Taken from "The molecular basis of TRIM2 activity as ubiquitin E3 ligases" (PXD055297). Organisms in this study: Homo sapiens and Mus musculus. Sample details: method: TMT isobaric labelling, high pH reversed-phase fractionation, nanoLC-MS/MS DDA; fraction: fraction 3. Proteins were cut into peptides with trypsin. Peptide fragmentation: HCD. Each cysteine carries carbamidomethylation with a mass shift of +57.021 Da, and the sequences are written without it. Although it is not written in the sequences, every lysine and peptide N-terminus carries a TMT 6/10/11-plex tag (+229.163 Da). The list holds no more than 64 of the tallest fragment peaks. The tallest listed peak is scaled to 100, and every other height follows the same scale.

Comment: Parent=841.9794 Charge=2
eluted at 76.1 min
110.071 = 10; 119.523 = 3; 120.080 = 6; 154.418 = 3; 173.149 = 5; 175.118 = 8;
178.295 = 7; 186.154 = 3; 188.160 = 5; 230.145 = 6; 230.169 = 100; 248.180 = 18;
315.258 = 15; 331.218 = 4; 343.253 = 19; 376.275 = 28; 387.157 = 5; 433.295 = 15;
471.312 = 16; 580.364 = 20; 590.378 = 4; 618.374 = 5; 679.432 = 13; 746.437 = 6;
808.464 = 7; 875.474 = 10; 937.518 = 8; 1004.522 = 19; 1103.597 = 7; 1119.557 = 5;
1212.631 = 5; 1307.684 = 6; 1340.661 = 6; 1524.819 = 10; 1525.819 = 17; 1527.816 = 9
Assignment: LQFQEEVFGK
Confidence in the match: secure, 99%
Mass error: -0.2 ppm | Matched intensity: 70% | Bonds covered: 9 of 9 | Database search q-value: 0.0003 | Precursor neutral mass: 1681.944 Da | Peptide ends: one end was not made by the enzyme | Order not fixed by the main ion series: none
Fragment assignments: 120.08 immonium F, 230.17 tag ion, 315.26 a1, 343.25 b1, 376.28 y1, 433.30 y2, 471.31 b2, 580.36 y3, 590.38 a3, 618.37 b3, 679.43 y4, 746.44 b4, 875.47 b5, 937.52 y6, 1004.52 b6, 1103.60 b7, 1212.63 y8, 1307.68 b9